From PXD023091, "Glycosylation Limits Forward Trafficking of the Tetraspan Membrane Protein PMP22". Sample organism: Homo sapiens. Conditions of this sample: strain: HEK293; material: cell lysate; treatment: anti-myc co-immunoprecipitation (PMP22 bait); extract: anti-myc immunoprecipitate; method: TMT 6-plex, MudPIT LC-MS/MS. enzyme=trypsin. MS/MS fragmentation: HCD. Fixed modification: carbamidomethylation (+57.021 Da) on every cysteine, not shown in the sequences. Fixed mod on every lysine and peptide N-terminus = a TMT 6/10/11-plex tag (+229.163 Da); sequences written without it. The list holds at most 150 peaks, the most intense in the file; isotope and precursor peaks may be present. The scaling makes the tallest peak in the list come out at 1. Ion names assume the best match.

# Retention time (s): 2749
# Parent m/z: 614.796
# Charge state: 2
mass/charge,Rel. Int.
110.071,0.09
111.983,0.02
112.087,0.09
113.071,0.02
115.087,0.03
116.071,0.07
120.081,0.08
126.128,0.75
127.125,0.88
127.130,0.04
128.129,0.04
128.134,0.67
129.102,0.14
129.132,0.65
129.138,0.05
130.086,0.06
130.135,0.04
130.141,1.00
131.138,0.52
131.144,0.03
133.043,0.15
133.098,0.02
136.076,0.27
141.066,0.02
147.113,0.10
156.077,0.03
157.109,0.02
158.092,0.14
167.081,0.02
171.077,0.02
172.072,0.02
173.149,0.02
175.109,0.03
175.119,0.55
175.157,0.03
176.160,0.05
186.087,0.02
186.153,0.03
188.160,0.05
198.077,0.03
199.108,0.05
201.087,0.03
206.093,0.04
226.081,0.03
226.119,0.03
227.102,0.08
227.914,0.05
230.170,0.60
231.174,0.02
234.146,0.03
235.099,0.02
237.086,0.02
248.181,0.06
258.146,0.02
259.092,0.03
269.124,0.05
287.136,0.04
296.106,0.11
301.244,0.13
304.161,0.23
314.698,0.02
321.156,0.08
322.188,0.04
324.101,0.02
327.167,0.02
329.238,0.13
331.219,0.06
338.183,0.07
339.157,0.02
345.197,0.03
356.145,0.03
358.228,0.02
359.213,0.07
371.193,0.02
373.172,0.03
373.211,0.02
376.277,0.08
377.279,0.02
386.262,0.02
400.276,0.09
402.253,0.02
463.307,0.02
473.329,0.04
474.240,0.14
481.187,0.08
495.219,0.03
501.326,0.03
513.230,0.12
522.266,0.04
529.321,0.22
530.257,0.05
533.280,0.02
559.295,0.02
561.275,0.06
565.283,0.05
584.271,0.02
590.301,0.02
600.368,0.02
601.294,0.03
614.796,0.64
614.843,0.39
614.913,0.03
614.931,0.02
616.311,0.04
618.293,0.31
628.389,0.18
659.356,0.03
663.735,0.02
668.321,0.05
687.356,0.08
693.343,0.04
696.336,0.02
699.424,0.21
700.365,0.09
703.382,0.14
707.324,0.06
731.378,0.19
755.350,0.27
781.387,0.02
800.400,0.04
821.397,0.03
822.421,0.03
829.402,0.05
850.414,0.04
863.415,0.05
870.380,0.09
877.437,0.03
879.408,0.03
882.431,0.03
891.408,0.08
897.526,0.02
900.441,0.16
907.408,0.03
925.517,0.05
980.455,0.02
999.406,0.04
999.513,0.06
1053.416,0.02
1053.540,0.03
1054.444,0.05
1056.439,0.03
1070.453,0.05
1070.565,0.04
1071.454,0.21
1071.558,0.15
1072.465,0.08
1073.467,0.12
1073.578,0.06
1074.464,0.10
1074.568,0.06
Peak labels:
* 112.087 = Imm-R-NH3
* 126.128 = reporter ion
* 127.125 = reporter ion
* 127.130 = reporter ion
* 128.129 = reporter ion
* 128.134 = reporter ion
* 129.132 = reporter ion
* 129.138 = reporter ion
* 130.135 = reporter ion
* 130.141 = reporter ion
* 131.138 = reporter ion
* 131.144 = reporter ion
* 133.043 = Imm-C(cam)
* 136.076 = Imm-Y
* 157.109 = y1-H2O
* 158.092 = y1-NH3
* 175.119 = y1
* 230.170 = intact tag
* 231.174 = intact tag iso1
* 258.146 = internal SGI
* 321.156 = y2-NH3
* 331.219 = a1
* 338.183 = y2
* 359.213 = b1
* 373.172 = internal DSGI
* 474.240 = b2
* 481.187 = y3-NH3
* 533.280 = a3
* 561.275 = b3
* 590.301 = a4
* 614.796 = precursor++
* 618.293 = b4
* 668.321 = y5
* 703.382 = a5
* 731.378 = b5
* 755.350 = y6
* 863.415 = a6
* 870.380 = y7
* 891.408 = b6
Match: EDSGICYR
Probability: 99%
Lower-ranked matches: -
Modifications: only the fixed ones
Formula: C48[13C]4H82N13[15N]O18S
Share of listed intensity explained: 59%
Bonds covered: 7 of 7
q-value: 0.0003
Species: Homo sapiens
Observed mass: 1227.577 Da
Order not shown by the fragments: none